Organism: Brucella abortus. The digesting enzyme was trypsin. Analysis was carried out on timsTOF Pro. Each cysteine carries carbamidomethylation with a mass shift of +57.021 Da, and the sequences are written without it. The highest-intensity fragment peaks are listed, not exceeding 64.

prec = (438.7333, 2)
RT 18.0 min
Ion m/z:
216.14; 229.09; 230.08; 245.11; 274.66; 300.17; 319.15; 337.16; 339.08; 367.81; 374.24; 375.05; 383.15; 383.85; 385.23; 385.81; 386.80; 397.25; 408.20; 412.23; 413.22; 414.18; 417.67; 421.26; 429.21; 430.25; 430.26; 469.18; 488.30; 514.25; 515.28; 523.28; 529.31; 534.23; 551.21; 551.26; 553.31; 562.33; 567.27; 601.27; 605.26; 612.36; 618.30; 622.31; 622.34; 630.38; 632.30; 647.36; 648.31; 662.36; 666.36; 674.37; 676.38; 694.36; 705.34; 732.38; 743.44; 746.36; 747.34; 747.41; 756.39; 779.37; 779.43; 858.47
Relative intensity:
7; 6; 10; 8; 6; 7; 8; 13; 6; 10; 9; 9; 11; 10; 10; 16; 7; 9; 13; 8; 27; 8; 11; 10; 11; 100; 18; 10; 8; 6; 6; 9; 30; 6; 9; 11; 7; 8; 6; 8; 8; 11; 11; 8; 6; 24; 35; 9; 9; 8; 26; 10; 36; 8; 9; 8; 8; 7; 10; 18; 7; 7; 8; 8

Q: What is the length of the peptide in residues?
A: 8 residues.

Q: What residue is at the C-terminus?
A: Arginine [R].

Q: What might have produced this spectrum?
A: EAFVPASR
Assignment confidence: near certain

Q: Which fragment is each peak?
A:
y4+	430.25
y5+	529.31
y6+	676.38
y7+	747.41
y4-H2O+	412.23
y4-NH3+	413.22
b4-H2O+	429.21

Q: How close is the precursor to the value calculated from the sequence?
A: +2.2 ppm, based on a calculated m/z of 438.7323.